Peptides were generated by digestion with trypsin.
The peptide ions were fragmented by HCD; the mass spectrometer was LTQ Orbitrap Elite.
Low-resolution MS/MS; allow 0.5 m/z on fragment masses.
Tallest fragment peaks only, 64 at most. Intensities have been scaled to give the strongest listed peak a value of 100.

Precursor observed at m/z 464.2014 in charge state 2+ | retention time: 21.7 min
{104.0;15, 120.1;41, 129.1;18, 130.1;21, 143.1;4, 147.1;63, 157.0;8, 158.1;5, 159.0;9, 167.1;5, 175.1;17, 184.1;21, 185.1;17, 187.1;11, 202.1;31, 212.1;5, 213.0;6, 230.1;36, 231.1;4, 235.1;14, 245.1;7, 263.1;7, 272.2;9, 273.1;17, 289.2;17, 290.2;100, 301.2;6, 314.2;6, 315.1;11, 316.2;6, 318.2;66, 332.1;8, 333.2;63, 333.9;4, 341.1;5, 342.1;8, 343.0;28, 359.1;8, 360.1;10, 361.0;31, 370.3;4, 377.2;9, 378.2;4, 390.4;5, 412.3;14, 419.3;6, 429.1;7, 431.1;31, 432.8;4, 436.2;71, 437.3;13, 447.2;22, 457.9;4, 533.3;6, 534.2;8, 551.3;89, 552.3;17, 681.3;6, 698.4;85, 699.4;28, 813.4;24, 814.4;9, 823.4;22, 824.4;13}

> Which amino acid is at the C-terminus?
Arginine, written R.

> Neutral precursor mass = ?
926.388 Da [(m/z − 1.00728) × 2].

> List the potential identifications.
NDFDFNR, probability 0.99

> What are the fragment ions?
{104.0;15 none, 120.1;41 F immonium, 129.1;18 none, 130.1;21 none, 143.1;4 none, 147.1;63 none, 157.0;8 none, 158.1;5 none, 159.0;9 none, 167.1;5 none, 175.1;17 y1, 184.1;21 none, 185.1;17 none, 187.1;11 none, 202.1;31 a2, 212.1;5 b2-H2O, 213.0;6 b2-NH3, 230.1;36 b2, 231.1;4 none, 235.1;14 none, 245.1;7 none, 263.1;7 none, 272.2;9 y2-NH3, 273.1;17 none, 289.2;17 y2, 290.2;100 none, 301.2;6 none, 314.2;6 none, 315.1;11 none, 316.2;6 none, 318.2;66 none, 332.1;8 none, 333.2;63 none, 333.9;4 none, 341.1;5 none, 342.1;8 none, 343.0;28 none, 359.1;8 b3-H2O, 360.1;10 b3-NH3, 361.0;31 none, 370.3;4 none, 377.2;9 b3, 378.2;4 none, 390.4;5 none, 412.3;14 none, 419.3;6 y3-NH3, 429.1;7 none, 431.1;31 none, 432.8;4 none, 436.2;71 y3, 437.3;13 y3 isotope, 447.2;22 none, 457.9;4 none, 533.3;6 y4-H2O, 534.2;8 y4-NH3, 551.3;89 y4, 552.3;17 y4 isotope, 681.3;6 y5-NH3, 698.4;85 y5, 699.4;28 y5 isotope, 813.4;24 y6, 814.4;9 y6 isotope, 823.4;22 none, 824.4;13 none}